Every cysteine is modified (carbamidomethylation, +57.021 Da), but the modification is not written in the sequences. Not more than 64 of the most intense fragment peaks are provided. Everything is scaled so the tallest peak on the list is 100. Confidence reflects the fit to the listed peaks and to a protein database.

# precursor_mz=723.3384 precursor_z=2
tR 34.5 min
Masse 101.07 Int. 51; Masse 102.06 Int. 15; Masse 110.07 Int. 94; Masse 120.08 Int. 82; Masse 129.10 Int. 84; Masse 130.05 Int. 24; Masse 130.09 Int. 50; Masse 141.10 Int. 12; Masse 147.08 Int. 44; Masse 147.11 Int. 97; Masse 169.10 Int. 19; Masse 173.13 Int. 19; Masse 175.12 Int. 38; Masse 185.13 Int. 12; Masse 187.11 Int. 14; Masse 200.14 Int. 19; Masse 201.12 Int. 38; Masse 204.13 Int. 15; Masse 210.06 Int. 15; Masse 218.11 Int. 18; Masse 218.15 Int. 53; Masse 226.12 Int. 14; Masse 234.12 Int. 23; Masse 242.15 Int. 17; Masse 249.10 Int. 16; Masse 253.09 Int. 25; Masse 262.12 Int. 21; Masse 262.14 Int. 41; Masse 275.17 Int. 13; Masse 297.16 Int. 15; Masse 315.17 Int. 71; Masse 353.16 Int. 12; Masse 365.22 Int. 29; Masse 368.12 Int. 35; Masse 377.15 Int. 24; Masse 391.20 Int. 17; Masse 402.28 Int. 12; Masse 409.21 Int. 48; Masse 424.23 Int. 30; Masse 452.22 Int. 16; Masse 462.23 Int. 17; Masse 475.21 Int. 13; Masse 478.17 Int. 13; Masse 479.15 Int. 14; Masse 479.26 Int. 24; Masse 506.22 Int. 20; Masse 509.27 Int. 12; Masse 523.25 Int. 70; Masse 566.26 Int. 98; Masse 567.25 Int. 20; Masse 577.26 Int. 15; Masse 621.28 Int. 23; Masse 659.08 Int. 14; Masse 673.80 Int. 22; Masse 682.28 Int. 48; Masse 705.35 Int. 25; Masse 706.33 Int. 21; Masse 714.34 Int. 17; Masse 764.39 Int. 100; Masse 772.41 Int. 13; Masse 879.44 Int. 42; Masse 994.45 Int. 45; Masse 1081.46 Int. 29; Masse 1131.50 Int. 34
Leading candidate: VSQHDDPTSNFAK - 0.99
PTMs: none; Formula: C61H92N18O23; Monoisotopic mass: 1444.6583 Da; Precursor error: +2.7 ppm; Backbone bonds with an ion: 10 of 12; From protein: Acetyl-CoA carboxylase (pod-2, H2L0M0); Precursor neutral mass: 1444.662 Da
Fragment ions:
  764.39 y7
  566.26 y10²⁺
  147.11 y1
  110.07 H immonium
  129.10 y1-H2O
  120.08 F immonium
  315.17 b3
  218.15 y2
  101.07 Q immonium
  130.09 y1-NH3
  682.28 b6
  994.45 y9
  201.12 y2-NH3
  368.12 HDD internal
  1131.50 y10
  424.23 a4
  1081.46 b10
  365.22 y3
  253.09 HD internal
  479.26 y4
  621.28 y11-H2O²⁺
  234.12 NF-CO internal
  673.80 y12²⁺
  262.12 NF internal
  567.25 b5
  200.14 y2-H2O
  169.10 b2-H2O
  714.34 precursor-H2O²⁺
  462.23 y4-NH3
  452.22 b4
  297.16 b3-H2O
  187.11 b2
  353.16 SQH internal

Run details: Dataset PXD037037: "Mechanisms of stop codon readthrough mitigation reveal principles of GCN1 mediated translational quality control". The study covers Caenorhabditis elegans and Homo sapiens. Protease for the digest: trypsin. Instrument: Q Exactive HF, HCD.